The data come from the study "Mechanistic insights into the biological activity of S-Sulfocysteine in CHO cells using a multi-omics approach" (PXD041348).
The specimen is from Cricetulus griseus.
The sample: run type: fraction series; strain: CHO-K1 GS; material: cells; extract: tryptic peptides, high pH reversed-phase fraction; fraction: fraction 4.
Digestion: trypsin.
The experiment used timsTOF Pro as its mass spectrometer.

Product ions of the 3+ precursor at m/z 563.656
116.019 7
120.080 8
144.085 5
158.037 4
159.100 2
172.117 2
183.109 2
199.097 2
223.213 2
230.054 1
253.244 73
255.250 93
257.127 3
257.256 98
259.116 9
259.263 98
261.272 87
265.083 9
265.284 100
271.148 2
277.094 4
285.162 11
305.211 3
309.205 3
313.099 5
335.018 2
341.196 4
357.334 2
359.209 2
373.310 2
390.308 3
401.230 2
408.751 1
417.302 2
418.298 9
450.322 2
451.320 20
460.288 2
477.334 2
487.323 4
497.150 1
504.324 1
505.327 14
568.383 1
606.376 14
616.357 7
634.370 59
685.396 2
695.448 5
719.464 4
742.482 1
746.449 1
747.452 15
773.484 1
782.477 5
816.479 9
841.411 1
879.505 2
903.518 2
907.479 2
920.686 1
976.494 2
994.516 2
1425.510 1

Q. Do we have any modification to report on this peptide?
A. Reportable modification: yes; a TMTpro tag on the N-terminus, carbamidomethylation on C5 and a TMTpro tag on K9.

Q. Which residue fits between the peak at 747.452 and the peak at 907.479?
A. The peaks are 160.027 apart, matching cysteine (C) with carbamidomethylation with residue mass 160.031.

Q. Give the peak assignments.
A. 305.211: tag ion, 390.308: a1, 418.298: b1, 451.320: y1, 477.334: a2, 487.323: b2-H2O, 505.327: b2, 606.376: a3, 616.357: b3-H2O, 634.370: b3, 695.448: y3, 719.464: a4, 747.452: b4, 782.477: y4, 907.479: b5, 976.494: b6-H2O, 994.516: b6

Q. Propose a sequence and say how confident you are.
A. {"(tmtpro)-LSELC(cam)SMLK(tmtpro)": "99%"}

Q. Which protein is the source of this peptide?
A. Importin-4 isoform X1 (Ipo4, A0A9J7HGI5), residues 793 to 801 (shared; other genes: 1).

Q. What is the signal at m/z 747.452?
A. The ion observed at m/z 747.452 is b4. It represents the first 4 residues (LSEL), charge 1+.